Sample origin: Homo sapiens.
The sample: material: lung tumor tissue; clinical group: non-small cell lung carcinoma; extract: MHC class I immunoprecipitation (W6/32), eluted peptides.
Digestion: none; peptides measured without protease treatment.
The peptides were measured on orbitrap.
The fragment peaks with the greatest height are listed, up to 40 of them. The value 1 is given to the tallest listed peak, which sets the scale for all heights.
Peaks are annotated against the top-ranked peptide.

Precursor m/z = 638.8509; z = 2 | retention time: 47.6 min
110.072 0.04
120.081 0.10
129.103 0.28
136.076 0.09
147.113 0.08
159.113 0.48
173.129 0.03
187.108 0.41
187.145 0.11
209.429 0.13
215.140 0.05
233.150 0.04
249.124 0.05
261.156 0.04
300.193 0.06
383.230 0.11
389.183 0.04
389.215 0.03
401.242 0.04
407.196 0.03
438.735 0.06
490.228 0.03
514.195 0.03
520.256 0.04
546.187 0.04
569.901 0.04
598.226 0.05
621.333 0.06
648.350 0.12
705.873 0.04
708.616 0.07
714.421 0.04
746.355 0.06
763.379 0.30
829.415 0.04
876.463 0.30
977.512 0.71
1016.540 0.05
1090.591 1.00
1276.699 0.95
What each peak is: 129.103 (y1-H2O); 147.113 (y1); 159.113 (a2); 187.108 (b2); 187.145 (internal LT-CO); 215.140 (internal LT); 261.156 (y2); 300.193 (b3); 383.230 (b4-H2O); 389.215 (y3); 401.242 (b4); 438.735 (y7^2); 520.256 (y4); 648.350 (y5); 746.355 (y6-NH3); 763.379 (y6); 876.463 (y7); 977.512 (y8); 1016.540 (b9); 1090.591 (y9); 1276.699 (prec)
Proposed peptide: SVLTIDKMQNK
Conf.: 99%
Close rivals: none in contention
Formula: C54H97N15O18S; Mass error: +1.2 ppm; Share of listed intensity explained: 84%; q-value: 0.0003; Protein match: Vascular endothelial growth factor receptor 1 (FLT1, P17948); Protein positions: 294-304; Protein's organism: Homo sapiens; Precursor neutral mass: 1275.687 Da; Order not shown by the fragments: S1-V2